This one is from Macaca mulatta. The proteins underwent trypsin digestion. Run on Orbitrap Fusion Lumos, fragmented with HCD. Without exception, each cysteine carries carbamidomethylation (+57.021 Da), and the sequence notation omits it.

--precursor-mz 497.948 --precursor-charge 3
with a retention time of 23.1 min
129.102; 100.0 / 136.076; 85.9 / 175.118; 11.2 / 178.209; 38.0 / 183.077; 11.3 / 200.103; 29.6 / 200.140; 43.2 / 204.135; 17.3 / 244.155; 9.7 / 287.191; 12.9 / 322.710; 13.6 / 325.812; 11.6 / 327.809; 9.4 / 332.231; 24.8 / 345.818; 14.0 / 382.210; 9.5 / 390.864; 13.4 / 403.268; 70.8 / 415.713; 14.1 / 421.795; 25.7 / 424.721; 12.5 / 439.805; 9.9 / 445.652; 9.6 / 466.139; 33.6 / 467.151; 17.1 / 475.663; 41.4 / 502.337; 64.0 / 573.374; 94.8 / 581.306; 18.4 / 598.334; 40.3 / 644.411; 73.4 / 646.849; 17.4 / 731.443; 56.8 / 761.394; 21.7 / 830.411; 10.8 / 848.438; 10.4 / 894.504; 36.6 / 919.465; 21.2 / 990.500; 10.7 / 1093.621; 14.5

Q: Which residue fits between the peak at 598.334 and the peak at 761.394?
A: The spacing of 163.060 matches tyrosine (Y), whose residue mass is 163.063.

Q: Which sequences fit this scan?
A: AKAQAQYSAAVAKGK, probability 99%

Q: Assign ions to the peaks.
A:
204.135	y(2) +GK
332.231	y(3) +K
403.268	y(4) +A
502.337	y(5) +V
573.374	y(6) +A
287.191	y(6)++
644.411	y(7) +A
322.710	y(7)++
731.443	y(8) +S
894.504	y(9) +Y
646.849	y(13)++
200.140	b(2) +AK
598.334	b(6)
761.394	b(7) +Y
848.438	b(8) +S
424.721	b(8)++
919.465	b(9) +A
990.500	b(10) +A
129.102	y(1)-H2O
382.210	b(4)-NH3
581.306	b(6)-NH3
830.411	b(8)-H2O
415.713	b(8)-H2O++
200.103	int(AQ)
136.076	Imm-Y

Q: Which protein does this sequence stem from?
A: Inter-alpha-trypsin inhibitor heavy chain 4 (ITIH4, F7GAG4), residues 99 to 113 (other genes whose proteins hold it: 1).

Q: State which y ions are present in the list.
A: y2, y3, y4, y5, y6, y7, y8, y9 and y13.